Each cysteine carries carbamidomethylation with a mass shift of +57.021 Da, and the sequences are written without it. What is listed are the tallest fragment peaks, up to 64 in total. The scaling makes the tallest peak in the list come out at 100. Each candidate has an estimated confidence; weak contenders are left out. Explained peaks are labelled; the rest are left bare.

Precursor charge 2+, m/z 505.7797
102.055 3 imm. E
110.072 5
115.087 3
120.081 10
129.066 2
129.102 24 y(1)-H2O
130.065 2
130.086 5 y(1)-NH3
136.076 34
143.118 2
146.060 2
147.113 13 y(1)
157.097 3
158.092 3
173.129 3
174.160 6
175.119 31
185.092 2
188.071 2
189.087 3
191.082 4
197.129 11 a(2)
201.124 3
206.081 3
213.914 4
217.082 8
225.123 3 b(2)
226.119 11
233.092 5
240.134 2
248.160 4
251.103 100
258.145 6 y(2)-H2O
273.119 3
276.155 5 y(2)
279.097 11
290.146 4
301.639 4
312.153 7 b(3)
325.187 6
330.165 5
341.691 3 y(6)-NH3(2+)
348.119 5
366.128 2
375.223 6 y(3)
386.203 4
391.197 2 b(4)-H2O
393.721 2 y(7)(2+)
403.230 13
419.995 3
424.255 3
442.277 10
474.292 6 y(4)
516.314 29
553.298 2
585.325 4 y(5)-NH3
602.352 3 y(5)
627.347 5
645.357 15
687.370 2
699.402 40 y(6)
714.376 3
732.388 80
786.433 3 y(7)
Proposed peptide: [-17.0265]-QISPQVVEK
Posterior probability: 99%
Mods: cyclisation to pyroglutamate on the N-terminus
Monoisotopic mass: 1009.5444 Da
Precursor error: +0.4 ppm
Matched intensity: 24%
Precursor neutral mass: 1009.545 Da
Order not fixed by the main ion series: Q1-I2

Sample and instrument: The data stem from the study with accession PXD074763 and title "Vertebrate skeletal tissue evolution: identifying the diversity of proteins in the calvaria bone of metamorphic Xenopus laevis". Organism(s): Xenopus laevis. Experimental condition: material: calvaria bone (frontoparietal); time: stage NF60 (metamorphic tadpole). Digestion was done with trypsin. Acquisition instrument: Q Exactive HF-X. These are deconvoluted peaks, so an ion of higher charge, the precursor included, can appear at its 1+ m/z.